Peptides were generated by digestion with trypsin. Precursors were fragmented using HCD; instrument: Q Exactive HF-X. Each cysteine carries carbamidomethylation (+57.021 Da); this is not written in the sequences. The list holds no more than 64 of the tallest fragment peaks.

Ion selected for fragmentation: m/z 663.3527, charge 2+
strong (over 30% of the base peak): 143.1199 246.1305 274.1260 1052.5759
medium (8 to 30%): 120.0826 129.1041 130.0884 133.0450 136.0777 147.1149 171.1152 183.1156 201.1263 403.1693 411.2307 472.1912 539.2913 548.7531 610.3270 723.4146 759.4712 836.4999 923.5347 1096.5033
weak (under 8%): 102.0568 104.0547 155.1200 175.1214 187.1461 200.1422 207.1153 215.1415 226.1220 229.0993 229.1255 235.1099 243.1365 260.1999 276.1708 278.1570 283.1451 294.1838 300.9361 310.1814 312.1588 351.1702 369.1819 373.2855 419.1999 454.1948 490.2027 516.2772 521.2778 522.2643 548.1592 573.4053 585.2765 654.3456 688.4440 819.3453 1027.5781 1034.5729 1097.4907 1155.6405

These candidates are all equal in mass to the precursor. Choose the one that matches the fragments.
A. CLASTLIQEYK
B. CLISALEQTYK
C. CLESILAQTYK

C
Counting the matched b and y ions gives 4 for A, 6 for B and 12 for C.

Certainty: high, 99%
Fragment ions: 147.1149 y1; 310.1814 y2; 411.2307 y3; 539.2913 y4; 610.3270 y5; 723.4146 y6; 836.4999 y7; 923.5347 y8; 1052.5759 y9; 274.1260 b2; 403.1693 b3; 490.2027 b4; 129.1041 y1-H2O; 130.0884 y1-NH3; 521.2778 y4-H2O; 522.2643 y4-NH3; 1034.5729 y9-H2O; 472.1912 b4-H2O; 585.2765 b5-H2O; 133.0450 a1; 246.1305 a2; 654.3456 precursor-H2O++; 183.1156 int SI-H2O; 201.1263 int SI; 215.1415 int LE-CO; 243.1365 int LE; 102.0568 imm(E); 136.0777 imm(Y)